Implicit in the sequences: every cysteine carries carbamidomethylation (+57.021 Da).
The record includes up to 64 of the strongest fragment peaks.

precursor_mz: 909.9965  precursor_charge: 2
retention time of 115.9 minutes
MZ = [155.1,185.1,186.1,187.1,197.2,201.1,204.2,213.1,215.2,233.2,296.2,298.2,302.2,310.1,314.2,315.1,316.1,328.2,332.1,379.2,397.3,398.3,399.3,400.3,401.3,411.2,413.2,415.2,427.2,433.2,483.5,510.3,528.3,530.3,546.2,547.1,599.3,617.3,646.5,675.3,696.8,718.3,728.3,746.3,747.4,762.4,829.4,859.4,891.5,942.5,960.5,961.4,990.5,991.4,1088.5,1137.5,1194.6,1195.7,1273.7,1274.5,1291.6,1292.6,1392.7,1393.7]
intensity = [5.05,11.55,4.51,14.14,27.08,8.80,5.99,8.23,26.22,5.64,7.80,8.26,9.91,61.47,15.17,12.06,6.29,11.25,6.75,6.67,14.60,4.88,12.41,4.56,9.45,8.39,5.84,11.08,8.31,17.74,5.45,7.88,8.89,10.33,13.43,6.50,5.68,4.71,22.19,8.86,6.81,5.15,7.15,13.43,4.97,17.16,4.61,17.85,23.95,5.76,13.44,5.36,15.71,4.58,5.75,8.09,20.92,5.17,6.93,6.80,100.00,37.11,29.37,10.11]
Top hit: ITLVTPGFVESELTQGK
Probability: 0.75
Could also be: ITLVTPGFVESEITQGK (0.25)
I/L variants: identical fragment masses.
Neutral mass: 1817.978 Da
Ions assigned (first sequence):
187.1,a2 or y2-NH3
197.2,b2-H2O
204.2,y2
215.2,b2
310.1,b3-H2O
314.2,y3-H2O
328.2,b3
332.1,y3
399.3,a4
415.2,y4-H2O
427.2,b4
433.2,y4
510.3,b5-H2O
528.3,b5 or y5-H2O
546.2,y5
547.1,y5 isotope
646.5,y12^2
675.3,y6
696.8,y13^2
746.3,y14^2
762.4,y7
829.4,b8
891.5,y8
990.5,y9
991.4,y9 isotope
1137.5,y10
1194.6,y11
1195.7,y11 isotope
1291.6,y12
1292.6,y12 isotope
1392.7,y13
1393.7,y13 isotope

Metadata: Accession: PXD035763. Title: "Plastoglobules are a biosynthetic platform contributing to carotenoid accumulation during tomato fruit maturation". Taxon: Solanum lycopersicum. Sample details: strain: Micro-Tom; material: fruit plastoglobules. The digest was prepared with trypsin. Instrument used: Orbitrap Exploris 480. Fragment masses are of low resolution, good to about 0.5 m/z.